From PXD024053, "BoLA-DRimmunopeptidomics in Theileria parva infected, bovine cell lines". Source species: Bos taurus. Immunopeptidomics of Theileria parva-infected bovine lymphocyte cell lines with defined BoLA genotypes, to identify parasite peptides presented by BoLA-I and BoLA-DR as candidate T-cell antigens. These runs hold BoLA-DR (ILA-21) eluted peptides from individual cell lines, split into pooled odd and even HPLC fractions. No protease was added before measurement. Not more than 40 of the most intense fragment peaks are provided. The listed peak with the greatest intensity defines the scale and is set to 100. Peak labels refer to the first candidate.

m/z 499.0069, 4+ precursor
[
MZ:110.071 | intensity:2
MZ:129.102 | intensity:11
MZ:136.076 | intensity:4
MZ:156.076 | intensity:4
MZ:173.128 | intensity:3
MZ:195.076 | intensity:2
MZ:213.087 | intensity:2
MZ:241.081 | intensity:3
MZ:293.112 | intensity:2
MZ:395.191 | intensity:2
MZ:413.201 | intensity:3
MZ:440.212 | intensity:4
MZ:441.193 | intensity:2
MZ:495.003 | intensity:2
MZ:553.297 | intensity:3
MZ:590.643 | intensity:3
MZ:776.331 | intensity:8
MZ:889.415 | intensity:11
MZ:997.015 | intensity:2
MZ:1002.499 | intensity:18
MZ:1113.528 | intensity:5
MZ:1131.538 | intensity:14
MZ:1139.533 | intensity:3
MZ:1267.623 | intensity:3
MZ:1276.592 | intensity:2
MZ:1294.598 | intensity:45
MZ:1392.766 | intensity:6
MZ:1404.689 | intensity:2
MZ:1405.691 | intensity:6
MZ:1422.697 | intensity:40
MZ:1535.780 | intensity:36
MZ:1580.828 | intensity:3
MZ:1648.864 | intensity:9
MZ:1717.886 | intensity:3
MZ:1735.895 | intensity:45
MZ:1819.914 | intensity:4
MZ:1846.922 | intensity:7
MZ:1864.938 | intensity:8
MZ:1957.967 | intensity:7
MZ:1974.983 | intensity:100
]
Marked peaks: y1 +H 156.076 | y6 776.331 | y7 +L 889.415 | y8 +L 1002.499 | y9 +E 1131.538 | y10 +Y 1294.598 | y11 +K 1422.697 | y12 +I 1535.780 | y13 +I 1648.864 | y14 +S 1735.895 | y15 +E 1864.938 | y9-H2O 1113.528 | y10-H2O 1276.592 | y11-H2O 1404.689 | y14-H2O 1717.886 | y15-H2O 1846.922 | b2-NH3 241.081 | b4-H2O 440.212 | b4-NH3 441.193 | b5-H2O 553.297 | b15-H2O 1819.914 | internal YE 293.112 | imm H 110.071 | imm Y 136.076
Hits:
- QESIIKYELLYREGDH	99%
Molecular formula: C89H137N23O29
Bonds covered: 11 of 15
Protein match: protein-tyrosine-phosphatase (PTPRS, E1BIU8)